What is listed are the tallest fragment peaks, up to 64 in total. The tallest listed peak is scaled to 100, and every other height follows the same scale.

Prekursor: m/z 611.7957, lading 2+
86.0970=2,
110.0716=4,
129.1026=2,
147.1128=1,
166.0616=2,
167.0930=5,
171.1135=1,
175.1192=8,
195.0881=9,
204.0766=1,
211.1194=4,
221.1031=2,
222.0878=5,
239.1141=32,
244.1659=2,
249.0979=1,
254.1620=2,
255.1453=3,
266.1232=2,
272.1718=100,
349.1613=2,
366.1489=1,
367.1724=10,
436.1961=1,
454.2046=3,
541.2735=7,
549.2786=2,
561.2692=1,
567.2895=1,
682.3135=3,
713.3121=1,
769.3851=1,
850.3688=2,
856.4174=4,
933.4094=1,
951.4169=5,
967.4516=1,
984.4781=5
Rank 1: THQSLDGPDPR (very strong, 99%)
PTMs: none
Matched intensity: 86%
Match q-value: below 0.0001
From protein: Peptidase_M13_N domain-containing protein (nep-17, O45569)
Order taken from the database: G7-D9
Marked peaks:
86.0970=2 [imm L/I],
110.0716=4 [imm H],
129.1026=2 [?],
147.1128=1 [?],
166.0616=2 [?],
167.0930=5 [?],
171.1135=1 [?],
175.1192=8 [y1],
195.0881=9 [?],
204.0766=1 [?],
211.1194=4 [a2],
221.1031=2 [b2-H2O],
222.0878=5 [?],
239.1141=32 [b2],
244.1659=2 [?],
249.0979=1 [?],
254.1620=2 [y2-H2O],
255.1453=3 [y2-NH3],
266.1232=2 [internal HQ],
272.1718=100 [y2],
349.1613=2 [b3-H2O],
366.1489=1 [?],
367.1724=10 [b3],
436.1961=1 [b4-H2O],
454.2046=3 [b4],
541.2735=7 [y5],
549.2786=2 [b5-H2O],
561.2692=1 [y10++],
567.2895=1 [b5],
682.3135=3 [b6],
713.3121=1 [?],
769.3851=1 [y7],
850.3688=2 [?],
856.4174=4 [y8],
933.4094=1 [b9-H2O],
951.4169=5 [b9],
967.4516=1 [y9-NH3],
984.4781=5 [y9]

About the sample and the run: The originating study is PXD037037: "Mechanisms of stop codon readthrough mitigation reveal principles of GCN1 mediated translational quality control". Organisms in this study: Caenorhabditis elegans and Homo sapiens. Proteins were proteolysed with trypsin. Instrument used: Q Exactive HF. Fragmentation used: HCD.